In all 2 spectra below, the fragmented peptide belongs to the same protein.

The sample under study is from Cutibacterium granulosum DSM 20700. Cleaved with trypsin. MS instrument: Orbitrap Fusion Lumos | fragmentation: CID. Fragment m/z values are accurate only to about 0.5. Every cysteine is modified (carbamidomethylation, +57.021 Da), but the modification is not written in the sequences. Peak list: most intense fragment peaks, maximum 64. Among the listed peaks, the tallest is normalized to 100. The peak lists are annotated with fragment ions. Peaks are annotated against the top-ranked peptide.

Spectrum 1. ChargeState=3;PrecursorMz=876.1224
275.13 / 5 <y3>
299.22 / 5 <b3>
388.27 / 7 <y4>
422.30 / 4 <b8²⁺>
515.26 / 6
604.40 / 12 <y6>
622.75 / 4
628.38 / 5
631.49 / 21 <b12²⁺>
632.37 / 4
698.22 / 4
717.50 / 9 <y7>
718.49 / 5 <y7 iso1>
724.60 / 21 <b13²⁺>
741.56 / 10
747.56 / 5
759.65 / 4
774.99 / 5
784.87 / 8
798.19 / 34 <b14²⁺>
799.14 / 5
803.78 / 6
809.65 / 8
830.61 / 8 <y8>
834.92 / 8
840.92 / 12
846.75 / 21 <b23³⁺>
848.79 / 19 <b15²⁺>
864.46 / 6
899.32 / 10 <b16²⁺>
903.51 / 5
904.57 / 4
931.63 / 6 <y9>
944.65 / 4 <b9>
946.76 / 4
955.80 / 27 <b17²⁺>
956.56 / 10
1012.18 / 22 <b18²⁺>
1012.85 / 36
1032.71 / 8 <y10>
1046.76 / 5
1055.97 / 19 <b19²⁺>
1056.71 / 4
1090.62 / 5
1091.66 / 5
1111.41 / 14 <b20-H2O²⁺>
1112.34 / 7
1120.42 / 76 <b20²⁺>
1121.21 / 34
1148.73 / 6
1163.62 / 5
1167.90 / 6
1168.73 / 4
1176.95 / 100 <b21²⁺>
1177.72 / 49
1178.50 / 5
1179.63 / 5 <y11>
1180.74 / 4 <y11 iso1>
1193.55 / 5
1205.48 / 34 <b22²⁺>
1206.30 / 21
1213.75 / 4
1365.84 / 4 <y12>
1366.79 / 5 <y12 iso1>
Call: IKGGKPFDTSTEWFTTLLSEIGQA - 0.99

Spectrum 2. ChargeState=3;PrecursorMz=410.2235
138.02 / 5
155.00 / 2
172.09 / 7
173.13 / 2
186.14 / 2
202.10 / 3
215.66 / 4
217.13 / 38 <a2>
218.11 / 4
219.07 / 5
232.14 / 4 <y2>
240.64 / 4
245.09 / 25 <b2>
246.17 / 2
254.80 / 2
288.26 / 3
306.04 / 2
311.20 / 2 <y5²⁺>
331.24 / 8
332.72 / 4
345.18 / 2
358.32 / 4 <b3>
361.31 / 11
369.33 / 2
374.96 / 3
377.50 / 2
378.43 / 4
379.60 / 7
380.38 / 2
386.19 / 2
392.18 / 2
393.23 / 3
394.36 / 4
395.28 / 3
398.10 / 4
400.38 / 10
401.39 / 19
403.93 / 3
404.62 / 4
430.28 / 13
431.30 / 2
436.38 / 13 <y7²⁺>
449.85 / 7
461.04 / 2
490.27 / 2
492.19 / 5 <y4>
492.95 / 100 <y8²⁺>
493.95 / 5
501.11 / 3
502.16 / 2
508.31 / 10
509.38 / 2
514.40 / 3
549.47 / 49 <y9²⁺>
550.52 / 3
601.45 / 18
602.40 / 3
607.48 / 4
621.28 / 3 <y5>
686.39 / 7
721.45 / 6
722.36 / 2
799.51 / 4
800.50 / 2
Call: MLIIHEIM[Oxidation]GR - 0.95

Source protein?
Pyrophosphate--fructose 6-phosphate 1-phosphotransferase (pfp, U1FG64).

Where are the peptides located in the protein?
MLIIHEIMGR (189-198), IKGGKPFDTSTEWFTTLLSEIGQA (377-400).

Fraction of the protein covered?
Coverage: 34 of 400 residues, 8%.